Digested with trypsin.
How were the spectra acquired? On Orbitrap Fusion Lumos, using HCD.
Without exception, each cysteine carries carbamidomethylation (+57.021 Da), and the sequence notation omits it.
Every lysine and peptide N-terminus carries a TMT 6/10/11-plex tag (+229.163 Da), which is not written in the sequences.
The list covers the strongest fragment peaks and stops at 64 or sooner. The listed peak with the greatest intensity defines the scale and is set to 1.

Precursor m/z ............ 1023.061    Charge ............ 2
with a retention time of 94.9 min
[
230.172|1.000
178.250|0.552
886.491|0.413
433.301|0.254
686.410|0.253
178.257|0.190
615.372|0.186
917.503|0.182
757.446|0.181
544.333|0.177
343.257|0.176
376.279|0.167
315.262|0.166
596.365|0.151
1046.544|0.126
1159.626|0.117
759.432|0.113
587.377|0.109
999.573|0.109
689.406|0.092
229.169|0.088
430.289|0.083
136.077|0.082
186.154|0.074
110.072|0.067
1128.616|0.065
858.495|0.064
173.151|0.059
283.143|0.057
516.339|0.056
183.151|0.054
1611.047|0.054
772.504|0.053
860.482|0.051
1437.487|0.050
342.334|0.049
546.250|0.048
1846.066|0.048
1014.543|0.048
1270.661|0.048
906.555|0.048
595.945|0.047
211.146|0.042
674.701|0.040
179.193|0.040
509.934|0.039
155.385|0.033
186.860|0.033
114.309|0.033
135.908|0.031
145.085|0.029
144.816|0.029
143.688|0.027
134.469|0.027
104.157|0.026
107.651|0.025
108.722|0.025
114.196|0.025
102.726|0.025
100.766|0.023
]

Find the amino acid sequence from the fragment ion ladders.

Precursor (2+) at m/z 1023.061: neutral mass 2044.107 Da.

Series: y; read from: C-terminus; start: water plus a proton (19.018):
y1 376.279: +357.261 = K(+229.16)
y2 433.301: +57.022 = G
y3 596.365: +163.064 = Y
y4 759.432: +163.067 = Y
y5 860.482: +101.050 = T
y6 917.503: +57.021 = G
y7 1046.544: +129.041 = E
y8 1159.626: +113.082 = L/I
From the final y ion to the full peptide (MH+): 885.49 = a gap that this step does not resolve

Series: b; read from: N-terminus; start: a proton (1.007):
b1 343.257: +342.250 = L/I with the terminal +229.16
b2 430.289: +87.032 = S
b3 544.333: +114.044 = N
b4 615.372: +71.039 = A
b5 686.410: +71.038 = A
b6 757.446: +71.036 = A
b7 886.491: +129.045 = E
b8 999.573: +113.082 = L/I
b9 1128.616: +129.043 = E

The peptide matched here is LSNAAAEIEGTYYGK; its mass is calculated as 2044.088 Da. The masses do not tell L from I, so that choice is not read from the ladders.

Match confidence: secure
Labelled peaks: 136.077 (imm Y), 230.172 (tag ion), 315.262 (a1), 343.257 (b1), 376.279 (y1), 430.289 (b2), 433.301 (y2), 516.339 (a3), 544.333 (b3), 587.377 (a4), 596.365 (y3), 615.372 (b4), 686.410 (b5), 757.446 (b6), 759.432 (y4), 858.495 (a7), 860.482 (y5), 886.491 (b7), 917.503 (y6), 999.573 (b8), 1014.543 (parent-NH3++), 1046.544 (y7), 1128.616 (b9), 1159.626 (y8), 1270.661 (y9-H2O)